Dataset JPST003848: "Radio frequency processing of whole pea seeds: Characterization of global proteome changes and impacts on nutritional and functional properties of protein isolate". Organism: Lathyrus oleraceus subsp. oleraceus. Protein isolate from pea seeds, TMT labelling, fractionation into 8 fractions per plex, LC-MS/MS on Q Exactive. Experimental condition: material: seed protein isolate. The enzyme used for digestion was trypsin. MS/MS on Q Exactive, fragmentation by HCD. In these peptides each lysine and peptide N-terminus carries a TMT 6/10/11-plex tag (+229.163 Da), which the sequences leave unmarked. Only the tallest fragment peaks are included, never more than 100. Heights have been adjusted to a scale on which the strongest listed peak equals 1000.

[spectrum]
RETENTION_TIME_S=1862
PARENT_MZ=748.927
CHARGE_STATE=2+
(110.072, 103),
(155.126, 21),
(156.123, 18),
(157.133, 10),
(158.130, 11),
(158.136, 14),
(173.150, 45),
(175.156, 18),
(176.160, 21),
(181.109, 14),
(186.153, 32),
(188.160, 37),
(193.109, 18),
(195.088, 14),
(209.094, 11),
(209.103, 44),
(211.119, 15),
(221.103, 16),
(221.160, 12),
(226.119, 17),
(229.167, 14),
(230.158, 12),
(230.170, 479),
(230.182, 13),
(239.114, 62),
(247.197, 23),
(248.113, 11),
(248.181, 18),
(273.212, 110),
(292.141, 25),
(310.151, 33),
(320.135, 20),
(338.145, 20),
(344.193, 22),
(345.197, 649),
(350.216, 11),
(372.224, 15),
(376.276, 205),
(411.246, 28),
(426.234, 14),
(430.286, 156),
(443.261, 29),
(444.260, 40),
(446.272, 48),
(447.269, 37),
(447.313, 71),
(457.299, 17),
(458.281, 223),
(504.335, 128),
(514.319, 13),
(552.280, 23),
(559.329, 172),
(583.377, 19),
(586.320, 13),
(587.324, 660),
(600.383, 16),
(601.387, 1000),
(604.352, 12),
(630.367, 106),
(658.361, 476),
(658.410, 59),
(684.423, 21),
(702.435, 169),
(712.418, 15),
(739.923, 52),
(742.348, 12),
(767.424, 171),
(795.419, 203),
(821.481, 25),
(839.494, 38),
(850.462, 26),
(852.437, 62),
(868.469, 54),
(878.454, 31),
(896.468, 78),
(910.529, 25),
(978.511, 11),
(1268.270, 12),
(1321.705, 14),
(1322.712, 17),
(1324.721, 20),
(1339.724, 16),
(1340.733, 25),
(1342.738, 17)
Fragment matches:
376.276 y(1) +K
447.313 y(2) +A
504.335 y(3) +G
601.387 y(4) +P
702.435 y(5) +T
839.494 y(6) +H
910.529 y(7) +A
345.197 b(1) +D
458.281 b(2) +I
587.324 b(3) +E
658.361 b(4) +A
795.419 b(5) +H
896.468 b(6) +T
583.377 y(4)-H2O
684.423 y(5)-H2O
821.481 y(6)-H2O
411.246 y(6)-H2O++
878.454 b(6)-H2O
430.286 a(2)
559.329 a(3)
630.367 a(4)
767.424 a(5)
868.469 a(6)
739.923 precursor-H2O++
181.109 int AH-CO
209.103 int AH
211.119 int HT-CO
221.103 int HT-H2O
226.119 int PGA
239.114 int HT
292.141 int AHT-H2O
310.151 int AHT
320.135 int EAH-H2O
338.145 int EAH
110.072 H immonium
230.170 tag ion
Likeliest peptide: DIEAHTPGAK (prob. 99%)
Mods: only the fixed ones
Cleavages seen: 9 of 9
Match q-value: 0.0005
From protein: thioredoxin-dependent peroxiredoxin (KIW84_072235, A0A9D4ZWX1)
Residues: 94-103
Measured neutral mass: 1495.839 Da
Order taken from the database: none